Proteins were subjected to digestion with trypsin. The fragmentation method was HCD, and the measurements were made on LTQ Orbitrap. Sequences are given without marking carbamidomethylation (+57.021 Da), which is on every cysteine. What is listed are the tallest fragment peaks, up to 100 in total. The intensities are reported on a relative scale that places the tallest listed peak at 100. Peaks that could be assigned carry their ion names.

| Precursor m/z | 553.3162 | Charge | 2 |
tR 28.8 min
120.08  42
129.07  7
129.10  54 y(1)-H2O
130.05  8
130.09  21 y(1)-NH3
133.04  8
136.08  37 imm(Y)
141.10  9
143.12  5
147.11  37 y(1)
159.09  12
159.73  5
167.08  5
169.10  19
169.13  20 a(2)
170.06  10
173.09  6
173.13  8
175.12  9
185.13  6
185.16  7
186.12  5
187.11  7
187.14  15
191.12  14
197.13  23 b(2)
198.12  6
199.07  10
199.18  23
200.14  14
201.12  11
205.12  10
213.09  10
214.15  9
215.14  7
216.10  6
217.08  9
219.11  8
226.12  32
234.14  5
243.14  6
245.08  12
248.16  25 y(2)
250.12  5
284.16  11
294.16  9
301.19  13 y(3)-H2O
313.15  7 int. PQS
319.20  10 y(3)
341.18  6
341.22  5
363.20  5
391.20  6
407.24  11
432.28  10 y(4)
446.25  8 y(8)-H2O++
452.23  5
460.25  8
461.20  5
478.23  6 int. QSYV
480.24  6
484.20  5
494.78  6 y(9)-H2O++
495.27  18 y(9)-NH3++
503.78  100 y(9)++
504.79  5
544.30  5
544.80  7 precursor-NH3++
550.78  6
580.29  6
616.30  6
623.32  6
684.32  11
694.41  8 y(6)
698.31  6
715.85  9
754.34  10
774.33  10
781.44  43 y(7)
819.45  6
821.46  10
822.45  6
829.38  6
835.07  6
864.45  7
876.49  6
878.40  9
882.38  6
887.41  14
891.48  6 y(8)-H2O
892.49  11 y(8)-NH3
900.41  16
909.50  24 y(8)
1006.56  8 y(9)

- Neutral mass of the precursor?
  Taking the proton mass 1.00728 off the m/z and then multiplying by 2 gives 1104.618 Da.

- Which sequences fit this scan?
  VPQSYVLATK - very high

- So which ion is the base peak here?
  It is y(9)++ at m/z 503.78: the last 9 residues (PQSYVLATK), charge 2+.

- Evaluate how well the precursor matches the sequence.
  Calculated m/z 553.3162 implies an error of -0.1 ppm.

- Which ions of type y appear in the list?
  y1, y2, y3, y4, y6, y7, y8 and y9.

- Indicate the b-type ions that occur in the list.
  b2.